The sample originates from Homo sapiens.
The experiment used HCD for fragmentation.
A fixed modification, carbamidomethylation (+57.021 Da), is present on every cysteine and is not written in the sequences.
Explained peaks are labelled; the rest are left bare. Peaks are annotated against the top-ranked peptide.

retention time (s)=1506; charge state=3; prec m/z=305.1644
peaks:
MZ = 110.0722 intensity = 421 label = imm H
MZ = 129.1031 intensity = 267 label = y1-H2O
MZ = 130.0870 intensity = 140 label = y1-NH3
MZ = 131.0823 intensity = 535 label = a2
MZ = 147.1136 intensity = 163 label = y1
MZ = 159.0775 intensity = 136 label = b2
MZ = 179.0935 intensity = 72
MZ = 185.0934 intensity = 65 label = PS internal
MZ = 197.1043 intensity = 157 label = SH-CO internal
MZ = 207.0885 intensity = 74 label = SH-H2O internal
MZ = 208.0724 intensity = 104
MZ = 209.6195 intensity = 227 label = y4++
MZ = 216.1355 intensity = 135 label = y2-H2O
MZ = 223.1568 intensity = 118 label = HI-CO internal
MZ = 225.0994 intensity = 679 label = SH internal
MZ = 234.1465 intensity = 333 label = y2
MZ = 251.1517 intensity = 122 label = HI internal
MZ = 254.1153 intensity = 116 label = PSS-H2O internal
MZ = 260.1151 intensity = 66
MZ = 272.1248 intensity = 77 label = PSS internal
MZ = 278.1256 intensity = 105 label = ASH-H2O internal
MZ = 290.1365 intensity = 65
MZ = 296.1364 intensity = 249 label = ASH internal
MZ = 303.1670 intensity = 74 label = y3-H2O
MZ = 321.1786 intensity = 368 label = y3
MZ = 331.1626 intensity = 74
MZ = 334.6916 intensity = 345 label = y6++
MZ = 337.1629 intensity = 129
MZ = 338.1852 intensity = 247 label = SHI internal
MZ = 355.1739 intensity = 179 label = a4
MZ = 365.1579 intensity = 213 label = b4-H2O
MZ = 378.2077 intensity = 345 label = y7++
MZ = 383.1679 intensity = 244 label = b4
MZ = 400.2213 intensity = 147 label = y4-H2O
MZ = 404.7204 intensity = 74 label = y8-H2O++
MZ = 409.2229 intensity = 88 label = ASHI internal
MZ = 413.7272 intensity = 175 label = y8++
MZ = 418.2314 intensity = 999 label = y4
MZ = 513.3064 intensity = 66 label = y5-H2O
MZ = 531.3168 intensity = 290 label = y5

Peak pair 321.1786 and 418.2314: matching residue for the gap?
Observed 97.0528, residue mass 97.0528, matched to proline (P).

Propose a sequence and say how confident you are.
SASHIPSSK
Match probability: 99%

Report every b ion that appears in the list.
b2 and b4.